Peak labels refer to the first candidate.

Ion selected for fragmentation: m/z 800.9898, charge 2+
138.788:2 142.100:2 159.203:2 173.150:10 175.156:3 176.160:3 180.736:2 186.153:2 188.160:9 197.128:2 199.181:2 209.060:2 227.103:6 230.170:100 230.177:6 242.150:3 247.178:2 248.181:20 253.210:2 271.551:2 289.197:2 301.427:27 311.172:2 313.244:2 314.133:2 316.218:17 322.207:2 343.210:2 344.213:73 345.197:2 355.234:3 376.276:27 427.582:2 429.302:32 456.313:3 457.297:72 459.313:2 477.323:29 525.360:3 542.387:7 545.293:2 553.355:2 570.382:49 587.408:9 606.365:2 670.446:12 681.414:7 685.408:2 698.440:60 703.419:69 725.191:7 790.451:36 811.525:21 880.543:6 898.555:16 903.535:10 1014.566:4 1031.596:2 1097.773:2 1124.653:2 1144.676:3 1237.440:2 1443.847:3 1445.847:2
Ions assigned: PE internal at 227.103, intact tag at 230.170, LQ internal at 242.150, SPE internal at 314.133, a1+ at 316.218, b1+ at 344.213, LLQ internal at 355.234, y1+ at 376.276, a2+ at 429.302, b2+ at 457.297, y2-H2O+ at 459.313, y2+ at 477.323, a3+ at 542.387, b3-NH3+ at 553.355, b3+ at 570.382, y3+ at 606.365, a4+ at 670.446, b4-NH3+ at 681.414, y4-H2O+ at 685.408, b4+ at 698.440, y4+ at 703.419, y5+ at 790.451, b5+ at 811.525, b6-H2O+ at 880.543, b6+ at 898.555, y6+ at 903.535, y7-NH3+ at 1014.566, y7+ at 1031.596, b8+ at 1124.653, y8+ at 1144.676
Match: [TMT6plex]-NLLQLSPETK[TMT6plex]
Posterior probability: 99%
Molecular formula: C66[13C]8H127N15[15N]2O21
Monoisotopic mass: 1599.9602 Da
Share of listed intensity explained: 82%
Backbone bonds with an ion: 9 of 9
Protein match: Ubiquitin conjugation factor E4 A (Ube4a, E9Q735)
Protein positions: 387-396
Neutral mass: 1599.965 Da
Residues whose order the peaks leave open: none

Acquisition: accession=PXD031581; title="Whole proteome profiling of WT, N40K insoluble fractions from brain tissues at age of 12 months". Sampled organism(s): Mus musculus. Enzymatic digestion was performed using trypsin. The instrument was Q Exactive HF, and the fragmentation method was HCD.